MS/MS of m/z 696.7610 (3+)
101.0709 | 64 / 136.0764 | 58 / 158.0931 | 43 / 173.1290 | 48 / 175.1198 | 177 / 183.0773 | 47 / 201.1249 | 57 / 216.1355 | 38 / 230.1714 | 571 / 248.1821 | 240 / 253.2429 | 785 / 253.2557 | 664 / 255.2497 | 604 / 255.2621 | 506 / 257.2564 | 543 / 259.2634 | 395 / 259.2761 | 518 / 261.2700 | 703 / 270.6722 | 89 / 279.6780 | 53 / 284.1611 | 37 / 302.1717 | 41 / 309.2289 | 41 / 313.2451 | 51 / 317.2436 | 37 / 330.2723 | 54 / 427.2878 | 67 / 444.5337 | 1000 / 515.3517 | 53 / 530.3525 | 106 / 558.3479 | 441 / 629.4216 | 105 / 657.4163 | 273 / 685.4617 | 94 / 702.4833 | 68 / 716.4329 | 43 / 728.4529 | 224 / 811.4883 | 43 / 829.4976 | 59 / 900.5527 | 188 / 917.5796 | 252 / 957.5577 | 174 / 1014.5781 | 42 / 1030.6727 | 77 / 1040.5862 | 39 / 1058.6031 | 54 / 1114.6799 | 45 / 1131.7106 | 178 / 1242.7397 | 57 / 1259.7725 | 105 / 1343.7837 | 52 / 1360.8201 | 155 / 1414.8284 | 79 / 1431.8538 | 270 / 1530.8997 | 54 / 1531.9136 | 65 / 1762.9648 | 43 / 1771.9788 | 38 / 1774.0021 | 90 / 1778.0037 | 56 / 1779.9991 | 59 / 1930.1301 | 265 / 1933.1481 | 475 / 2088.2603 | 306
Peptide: (ac)-ASK(tmt)VATQTISQGLK(tmt)R (confidence 99%)
Theoretical neutral mass: 2087.2468 Da
Mass error: +6.9 ppm
Share of listed intensity explained: 38%
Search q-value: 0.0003
Protein: NADH dehydrogenase [ubiquinone] 1 alpha subcomplex subunit 6 (MGAL_10B086371, A0A8B6HE36)
Residues: 2-16
Protein's organism: Mytilus galloprovincialis
Neutral mass: 2087.261 Da
Residues the ladder does not order: A1-K3, S10-Q11, G12-K14
Ions assigned:
101.0709 | 64 <imm Q> / 136.0764 | 58 <unassigned> / 158.0931 | 43 <y1-NH3> / 173.1290 | 48 <unassigned> / 175.1198 | 177 <y1> / 183.0773 | 47 <b2-H2O> / 201.1249 | 57 <unassigned> / 216.1355 | 38 <unassigned> / 230.1714 | 571 <whole tag> / 248.1821 | 240 <unassigned> / 253.2429 | 785 <unassigned> / 253.2557 | 664 <unassigned> / 255.2497 | 604 <unassigned> / 255.2621 | 506 <unassigned> / 257.2564 | 543 <unassigned> / 259.2634 | 395 <unassigned> / 259.2761 | 518 <unassigned> / 261.2700 | 703 <unassigned> / 270.6722 | 89 <b3-H2O 2+> / 279.6780 | 53 <b3 2+> / 284.1611 | 37 <internal-TIS-H2O> / 302.1717 | 41 <internal-TIS> / 309.2289 | 41 <unassigned> / 313.2451 | 51 <unassigned> / 317.2436 | 37 <unassigned> / 330.2723 | 54 <unassigned> / 427.2878 | 67 <unassigned> / 444.5337 | 1000 <unassigned> / 515.3517 | 53 <y2-NH3> / 530.3525 | 106 <a3> / 558.3479 | 441 <b3> / 629.4216 | 105 <a4> / 657.4163 | 273 <b4> / 685.4617 | 94 <y4-NH3> / 702.4833 | 68 <y4> / 716.4329 | 43 <y11 2+> / 728.4529 | 224 <b5> / 811.4883 | 43 <b6-H2O> / 829.4976 | 59 <b6> / 900.5527 | 188 <y6-NH3> / 917.5796 | 252 <y6> / 957.5577 | 174 <b7> / 1014.5781 | 42 <unassigned> / 1030.6727 | 77 <y7> / 1040.5862 | 39 <b8-H2O> / 1058.6031 | 54 <b8> / 1114.6799 | 45 <y8-NH3> / 1131.7106 | 178 <y8> / 1242.7397 | 57 <y9-NH3> / 1259.7725 | 105 <y9> / 1343.7837 | 52 <y10-NH3> / 1360.8201 | 155 <y10> / 1414.8284 | 79 <y11-NH3> / 1431.8538 | 270 <y11> / 1530.8997 | 54 <unassigned> / 1531.9136 | 65 <unassigned> / 1762.9648 | 43 <unassigned> / 1771.9788 | 38 <unassigned> / 1774.0021 | 90 <unassigned> / 1778.0037 | 56 <unassigned> / 1779.9991 | 59 <unassigned> / 1930.1301 | 265 <unassigned> / 1933.1481 | 475 <unassigned> / 2088.2603 | 306 <precursor>

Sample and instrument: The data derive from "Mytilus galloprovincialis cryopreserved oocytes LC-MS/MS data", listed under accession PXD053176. Source organism: Mytilus galloprovincialis. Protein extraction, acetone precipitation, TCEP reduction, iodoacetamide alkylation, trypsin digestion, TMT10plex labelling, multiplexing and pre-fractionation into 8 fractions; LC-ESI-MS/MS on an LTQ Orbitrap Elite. Peptides were produced with trypsin as the protease. Acquired on LTQ Orbitrap Elite.